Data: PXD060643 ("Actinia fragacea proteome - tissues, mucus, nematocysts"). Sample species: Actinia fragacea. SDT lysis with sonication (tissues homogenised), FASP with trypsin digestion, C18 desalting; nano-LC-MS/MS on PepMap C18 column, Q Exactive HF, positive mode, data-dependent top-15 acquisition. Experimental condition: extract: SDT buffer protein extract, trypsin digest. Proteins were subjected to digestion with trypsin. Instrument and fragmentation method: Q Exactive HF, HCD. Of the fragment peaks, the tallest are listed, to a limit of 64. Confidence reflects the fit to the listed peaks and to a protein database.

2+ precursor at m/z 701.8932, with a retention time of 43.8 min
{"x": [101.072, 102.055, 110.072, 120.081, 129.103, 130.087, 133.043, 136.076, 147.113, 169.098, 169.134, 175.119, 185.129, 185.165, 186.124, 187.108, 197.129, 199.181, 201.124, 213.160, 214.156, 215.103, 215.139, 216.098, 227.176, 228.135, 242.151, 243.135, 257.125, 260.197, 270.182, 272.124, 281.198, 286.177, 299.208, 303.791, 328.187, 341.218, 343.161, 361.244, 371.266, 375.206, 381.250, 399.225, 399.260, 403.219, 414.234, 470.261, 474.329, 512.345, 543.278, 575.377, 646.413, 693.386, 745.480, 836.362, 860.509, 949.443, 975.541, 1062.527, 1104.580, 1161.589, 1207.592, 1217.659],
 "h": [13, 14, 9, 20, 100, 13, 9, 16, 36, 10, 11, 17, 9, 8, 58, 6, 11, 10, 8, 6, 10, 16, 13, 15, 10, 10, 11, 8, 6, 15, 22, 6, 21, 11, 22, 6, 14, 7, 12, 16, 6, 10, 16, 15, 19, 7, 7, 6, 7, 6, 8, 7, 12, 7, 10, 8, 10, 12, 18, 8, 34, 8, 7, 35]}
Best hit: GKLEDDVATLTLK (confidence 99%)
Modifications: none
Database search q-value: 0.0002
Source protein: Titin-like isoform X3 (LOC116288075, A0A6P8HDK5)
Location: 8407-8419
Measured neutral mass: 1401.772 Da
Order taken from the database: G1-K2
Peak annotations: 147.113 y1 +K, 260.197 y2 +L, 361.244 y3 +T, 474.329 y4 +L, 575.377 y5 +T, 646.413 y6 +A, 745.480 y7 +V, 860.509 y8 +D, 975.541 y9 +D, 1104.580 y10 +E, 1217.659 y11 +L, 186.124 b2 +GK, 299.208 b3 +L, 543.278 b5 +ED, 129.103 y1-H2O, 130.087 y1-NH3, 169.098 b2-NH3, 281.198 b3-H2O, 693.386 precursor-NH3 2+, 286.177 int ATL, 102.055 imm(E)